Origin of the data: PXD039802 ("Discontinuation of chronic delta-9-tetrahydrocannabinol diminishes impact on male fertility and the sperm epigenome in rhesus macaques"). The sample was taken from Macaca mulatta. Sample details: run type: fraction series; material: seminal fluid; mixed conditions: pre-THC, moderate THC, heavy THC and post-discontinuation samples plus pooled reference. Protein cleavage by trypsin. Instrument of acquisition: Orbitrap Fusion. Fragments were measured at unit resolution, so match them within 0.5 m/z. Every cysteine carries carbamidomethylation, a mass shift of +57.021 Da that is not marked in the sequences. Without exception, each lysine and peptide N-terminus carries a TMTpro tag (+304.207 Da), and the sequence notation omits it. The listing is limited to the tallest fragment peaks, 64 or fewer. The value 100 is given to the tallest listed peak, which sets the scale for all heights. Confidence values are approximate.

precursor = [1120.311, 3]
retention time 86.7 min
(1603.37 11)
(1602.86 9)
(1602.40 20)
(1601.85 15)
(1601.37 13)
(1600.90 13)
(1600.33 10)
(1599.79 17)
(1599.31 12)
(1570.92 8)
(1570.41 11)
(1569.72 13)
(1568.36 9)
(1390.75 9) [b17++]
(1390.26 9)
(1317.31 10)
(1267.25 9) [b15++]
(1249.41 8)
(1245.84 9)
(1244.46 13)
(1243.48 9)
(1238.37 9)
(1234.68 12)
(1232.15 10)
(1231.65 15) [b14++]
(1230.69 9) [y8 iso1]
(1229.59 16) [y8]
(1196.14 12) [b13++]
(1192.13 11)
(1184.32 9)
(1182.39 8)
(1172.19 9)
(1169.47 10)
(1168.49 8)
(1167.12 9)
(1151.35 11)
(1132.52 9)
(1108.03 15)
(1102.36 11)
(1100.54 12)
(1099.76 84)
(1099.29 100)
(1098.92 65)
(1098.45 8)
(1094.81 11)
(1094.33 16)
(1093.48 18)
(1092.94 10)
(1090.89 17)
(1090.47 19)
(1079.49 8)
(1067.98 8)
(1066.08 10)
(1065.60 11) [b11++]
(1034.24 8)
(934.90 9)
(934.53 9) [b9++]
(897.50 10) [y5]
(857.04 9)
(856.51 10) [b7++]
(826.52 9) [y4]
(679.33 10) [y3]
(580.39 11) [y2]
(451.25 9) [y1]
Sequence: ATKEQLKGVM(+15.99)DNFAAFVEK, very likely, 90%
Mods: oxidation on M10; Formula: C127[13C]28H252N28[15N]8O42S; Monoisotopic mass: 3357.9113 Da; Explained intensity: 16%; Bond coverage: 9 of 18; Measured neutral mass: 3357.911 Da; Residues the ladder does not order: A1-K7, G8-V9, M10-D11, N12-F13